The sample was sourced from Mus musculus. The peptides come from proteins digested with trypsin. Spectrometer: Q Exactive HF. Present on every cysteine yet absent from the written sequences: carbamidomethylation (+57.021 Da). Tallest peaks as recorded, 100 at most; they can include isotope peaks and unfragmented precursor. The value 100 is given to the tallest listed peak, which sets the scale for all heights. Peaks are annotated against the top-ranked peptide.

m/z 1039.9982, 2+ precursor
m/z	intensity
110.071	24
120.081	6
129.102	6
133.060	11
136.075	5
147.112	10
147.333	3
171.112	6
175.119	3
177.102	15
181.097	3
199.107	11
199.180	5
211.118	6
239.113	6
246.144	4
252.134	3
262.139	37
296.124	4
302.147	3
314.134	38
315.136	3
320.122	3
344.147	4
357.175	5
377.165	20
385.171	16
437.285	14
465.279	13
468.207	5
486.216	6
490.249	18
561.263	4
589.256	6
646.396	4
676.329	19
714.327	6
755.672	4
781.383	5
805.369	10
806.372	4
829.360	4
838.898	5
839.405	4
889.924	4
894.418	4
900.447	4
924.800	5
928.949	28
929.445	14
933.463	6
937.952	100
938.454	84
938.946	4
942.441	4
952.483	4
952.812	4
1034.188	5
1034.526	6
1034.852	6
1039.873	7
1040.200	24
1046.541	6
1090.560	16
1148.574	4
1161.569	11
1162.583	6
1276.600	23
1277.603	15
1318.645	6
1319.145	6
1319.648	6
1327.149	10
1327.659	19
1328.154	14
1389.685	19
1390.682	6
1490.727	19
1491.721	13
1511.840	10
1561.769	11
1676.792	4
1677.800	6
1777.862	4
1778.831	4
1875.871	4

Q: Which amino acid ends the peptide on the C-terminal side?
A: K = lysine.

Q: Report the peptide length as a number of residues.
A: It contains 18 residues.

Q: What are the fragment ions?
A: y1 +K (147.112), y2 +D (262.139), y3 +D (377.165), y4 +L (490.249), y5 +W (676.329), y6 +E (805.369), y7 +K (933.463), y8 +I (1046.541), y9 +D (1161.569), y10 +D (1276.600), y11 +L (1389.685), y12 +T (1490.727), y13 +A (1561.769), y13(2+) (781.383), y14 +D (1676.792), y14(2+) (838.898), y15 +T (1777.862), y16(2+) +P (937.952), b3 +GFP (302.147), b6 +TDA (589.256), y1-H2O (129.102), y16-H2O(2+) (928.949), a2 (177.102), a6 (561.263), internal PT-CO (171.112), internal PT-H2O (181.097), internal PT (199.107), internal PTD-H2O (296.124), internal PTD (314.134), internal PTDA (385.171), internal PTDAT (486.216), imm(F) (120.081), internal PTD 13C (315.136), y6 13C (806.372), y14(2+) 13C (839.405), y16-H2O(2+) 13C (929.445), y16(2+) 13C (938.454), y10 13C (1277.603), y11 13C (1390.682), y12 13C (1491.721), y14 13C (1677.800)

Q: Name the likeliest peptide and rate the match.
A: GFPTDATLDDIKEWLDDK
Estimated probability: 0.99